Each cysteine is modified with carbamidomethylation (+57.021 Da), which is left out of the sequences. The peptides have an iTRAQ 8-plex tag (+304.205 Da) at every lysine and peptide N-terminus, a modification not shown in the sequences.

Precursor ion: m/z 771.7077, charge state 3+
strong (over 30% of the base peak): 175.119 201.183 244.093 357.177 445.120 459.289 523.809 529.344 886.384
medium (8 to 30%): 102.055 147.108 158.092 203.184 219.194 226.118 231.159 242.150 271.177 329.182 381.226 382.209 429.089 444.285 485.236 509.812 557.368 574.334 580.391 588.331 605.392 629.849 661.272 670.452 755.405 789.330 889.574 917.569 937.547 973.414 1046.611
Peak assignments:
* 102.055 = immonium E
* 158.092 = y1-17
* 175.119 = y1
* 231.159 = b1^2
* 459.289 = b5^2
* 523.809 = b6^2
* 557.368 = b2-17
* 588.331 = b7^2
* 629.849 = b8-18^2
* 661.272 = y5-64
* 670.452 = b3-17
* 789.330 = y6-64
* 886.384 = y7-64
* 889.574 = a5
* 917.569 = b5
* 973.414 = y8-64
* 1046.611 = b6
Best candidate: RILTEEETSPQCQM[+15.9949]DR
Assignment confidence: probable, 90%
Alternatives: none
Calculated mass: 2312.1043 Da
Precursor mass error: -1.3 ppm
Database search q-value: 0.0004
Protein match: NCK interacting protein with SH3 domain (Nckipsd, D3ZWX4)
Neutral mass: 2312.101 Da
Order not fixed by the main ion series: I2-E5, T8-D15

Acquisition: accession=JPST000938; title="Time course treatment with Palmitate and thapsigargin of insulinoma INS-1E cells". Sample: Rattus rattus. Recorded for this sample: material: INS-1E insulinoma cells; strain: INS-1E. Digested with trypsin. Acquisition: HCD on LTQ Orbitrap Velos.